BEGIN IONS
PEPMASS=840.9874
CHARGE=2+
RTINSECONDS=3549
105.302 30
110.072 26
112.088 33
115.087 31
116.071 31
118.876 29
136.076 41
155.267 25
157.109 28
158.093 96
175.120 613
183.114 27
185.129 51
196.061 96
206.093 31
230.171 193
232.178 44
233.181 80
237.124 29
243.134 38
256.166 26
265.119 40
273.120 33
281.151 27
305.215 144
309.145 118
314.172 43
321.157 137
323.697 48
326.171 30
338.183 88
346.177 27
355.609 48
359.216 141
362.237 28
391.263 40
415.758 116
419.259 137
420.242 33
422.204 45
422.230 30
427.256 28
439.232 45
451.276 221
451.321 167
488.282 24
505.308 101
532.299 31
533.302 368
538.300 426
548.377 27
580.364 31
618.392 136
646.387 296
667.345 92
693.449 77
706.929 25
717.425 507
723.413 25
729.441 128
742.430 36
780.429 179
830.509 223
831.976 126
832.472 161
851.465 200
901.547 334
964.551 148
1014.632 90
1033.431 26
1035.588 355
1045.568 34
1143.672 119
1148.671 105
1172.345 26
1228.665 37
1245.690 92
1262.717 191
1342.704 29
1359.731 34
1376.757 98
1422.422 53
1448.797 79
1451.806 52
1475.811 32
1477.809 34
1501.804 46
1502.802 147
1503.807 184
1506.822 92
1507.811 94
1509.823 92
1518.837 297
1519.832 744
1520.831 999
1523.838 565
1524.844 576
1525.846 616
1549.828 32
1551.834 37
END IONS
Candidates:
1. [+304.2071]-NNIALALEVTYR [very high, 99%]
Molecular formula: C69[13C]7H126N18[15N]2O22; Monoisotopic mass: 1679.9531 Da; Precursor error: +4.2 ppm; Bond coverage: 11 of 11; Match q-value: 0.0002; Source protein: ATP synthase peripheral stalk subunit b, mitochondrial (Atp5pb, Q9CQQ7); Location: 172-183
Labelled peaks: immonium R-NH3 = 112.088 | immonium Y = 136.076 | y1-H2O = 157.109 | y1-NH3 = 158.093 | y1 = 175.120 | int(IA) = 185.129 | int(TY-CO) = 237.124 | int(LE) = 243.134 | int(ALA) = 256.166 | int(TY) = 265.119 | cleaved tag = 305.215 | int(ALE) = 314.172 | y2-NH3 = 321.157 | y2 = 338.183 | a1 = 391.263 | b1 = 419.259 | y3-NH3 = 422.204 | int(LALE) = 427.256 | y3 = 439.232 | a2 = 505.308 | b2 = 533.302 | y4 = 538.300 | a3 = 618.392 | b3 = 646.387 | y5 = 667.345 | b4 = 717.425 | y6 = 780.429 | b5 = 830.509 | precursor-H2O^2 = 831.976 | precursor-NH3^2 = 832.472 | y7 = 851.465 | b6 = 901.547 | y8 = 964.551 | b7 = 1014.632 | y9 = 1035.588 | b8 = 1143.672 | y10 = 1148.671 | y11-NH3 = 1245.690 | y11 = 1262.717

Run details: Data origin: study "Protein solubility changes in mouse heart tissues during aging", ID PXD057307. Sample from Mus musculus. Conditions of this sample: material: heart tissue; fraction: 31. Proteins were digested with trypsin. Instrument: Q Exactive HF, HCD.